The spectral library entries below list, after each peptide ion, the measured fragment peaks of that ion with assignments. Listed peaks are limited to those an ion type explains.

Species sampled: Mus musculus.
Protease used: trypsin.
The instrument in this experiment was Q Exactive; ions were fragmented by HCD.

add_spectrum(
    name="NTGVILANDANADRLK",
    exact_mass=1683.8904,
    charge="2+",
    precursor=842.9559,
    ms2={
    129.103: (12, "y1-H2O"),
    188.103: (14, "a2"),
    198.088: (11, "b2-H2O"),
    216.098: (82, "b2"),
    255.109: (18, "b3-H2O"),
    258.145: (14, "internal TGV"),
    273.119: (69, "b3"),
    344.193: (30, "a4"),
    354.178: (9, "b4-H2O"),
    355.161: (12, "b4-NH3"),
    372.188: (73, "b4"),
    416.299: (24, "y3"),
    467.261: (9, "b5-H2O"),
    468.244: (11, "b5-NH3"),
    485.272: (23, "b5"),
    581.331: (8, "b6-NH3"),
    600.822: (11, "y11^2+"),
    657.361: (16, "y12^2+"),
    716.406: (9, "y6"),
    735.411: (11, "y14^2+"),
    787.445: (44, "y7"),
    834.446: (12, "parent-NH3^2+"),
    902.473: (17, "y8"),
    999.483: (8, "y9-NH3"),
    1016.511: (47, "y9"),
    1069.548: (10, "y10-H2O"),
    1070.522: (14, "y10-NH3"),
    1087.549: (91, "y10"),
    1183.609: (15, "y11-NH3"),
    1200.635: (100, "y11"),
    1296.704: (8, "y12-NH3"),
    1313.715: (64, "y12"),
    1469.822: (13, "y14")
}
)
ID confidence: 99%

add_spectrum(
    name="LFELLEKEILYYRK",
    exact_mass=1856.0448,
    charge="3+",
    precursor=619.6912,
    ms2={
    129.103: (69, "y1-H2O"),
    136.076: (20, "immonium Y"),
    215.139: (30, "internal EL-CO"),
    233.165: (100, "a2"),
    240.134: (33, "internal EK-H2O"),
    243.133: (38, "internal EL"),
    249.124: (17, "internal FE-CO"),
    258.146: (20, "internal EK"),
    261.160: (38, "b2"),
    277.119: (37, "internal FE"),
    390.203: (30, "b3"),
    466.275: (24, "y3"),
    629.341: (66, "y4"),
    677.887: (16, "y10^2+"),
    678.392: (19, "y10^2+ isotope"),
    734.429: (32, "y11^2+"),
    742.423: (70, "y5"),
    789.950: (16, "y12-H2O^2+"),
    790.450: (20, "y12-NH3^2+"),
    798.952: (45, "y12^2+"),
    855.509: (44, "y6"),
    872.486: (25, "y13^2+"),
    872.990: (33, "y13^2+ isotope"),
    984.552: (67, "y7"),
    1002.557: (17, "b8"),
    1112.658: (35, "y8"),
    1241.693: (32, "y9")
}
)
ID confidence: 99%